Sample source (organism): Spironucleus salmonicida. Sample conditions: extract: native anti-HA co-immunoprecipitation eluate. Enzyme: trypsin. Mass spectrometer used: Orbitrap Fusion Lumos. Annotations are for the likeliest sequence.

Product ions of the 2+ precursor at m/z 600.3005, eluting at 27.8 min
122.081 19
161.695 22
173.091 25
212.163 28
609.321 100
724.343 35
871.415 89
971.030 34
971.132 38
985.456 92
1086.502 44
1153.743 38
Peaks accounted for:
| m/z | ion |
|---|---|
| 609.321 | y5+ |
| 724.343 | y6+ |
| 871.415 | y7+ |
| 985.456 | y8+ |
| 1086.502 | y9+ |
Leading candidate: ITNFDFSDIK [0.99]
Modifications: none
Theoretical neutral mass: 1198.5870 Da
Mass error: -0.5 ppm
Intensity explained: 64%
Cleavages seen: 5 of 9
Species: Spironucleus salmonicida
Precursor neutral mass: 1198.586 Da
Stretches of unproven order: F6-K10